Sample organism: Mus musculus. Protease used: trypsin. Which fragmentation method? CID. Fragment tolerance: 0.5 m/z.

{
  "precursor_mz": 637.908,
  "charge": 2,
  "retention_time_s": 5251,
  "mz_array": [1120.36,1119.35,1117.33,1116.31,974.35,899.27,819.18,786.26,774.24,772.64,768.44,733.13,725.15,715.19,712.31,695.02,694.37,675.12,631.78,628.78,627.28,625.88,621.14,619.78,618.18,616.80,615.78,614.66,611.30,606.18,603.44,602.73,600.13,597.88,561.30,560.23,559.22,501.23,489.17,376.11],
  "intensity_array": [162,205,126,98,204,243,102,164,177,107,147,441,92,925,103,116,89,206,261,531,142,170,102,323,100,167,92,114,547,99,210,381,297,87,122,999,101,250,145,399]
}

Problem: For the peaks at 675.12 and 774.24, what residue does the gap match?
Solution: Here the gap is 99.12, a match for valine (V) with its residue mass of 99.07.

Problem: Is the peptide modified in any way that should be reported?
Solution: Reportable modification: yes; a TMT 6/10/11-plex tag on the N-terminus and a TMT 6/10/11-plex tag on K8.

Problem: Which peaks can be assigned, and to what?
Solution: y1+ +K(+229.16) 376.11 | y2+ +I 489.17 | y3+ +A 560.23 | y4+ +D 675.12 | y5+ +V 774.24 | y7+ +SL 974.35 | b3+ +(+229.16)-ASL 501.23 | b4+ +V 600.13 | b5+ +D 715.19 | b6+ +A 786.26 | b7+ +I 899.27 | precursor-H2O++ 628.78 | y3+ isotope 561.30

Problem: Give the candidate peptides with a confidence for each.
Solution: (+229.16)-ASLVDAIK(+229.16)
Reliability: near certain

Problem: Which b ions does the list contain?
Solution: b3, b4, b5, b6 and b7.

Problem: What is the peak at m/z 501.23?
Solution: The signal at m/z 501.23 is annotated b3+: the first 3 residues (ASL), charge 1+.

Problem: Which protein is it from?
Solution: Calmodulin-lysine N-methyltransferase (Camkmt, Q3U2J5), residues 241 to 248.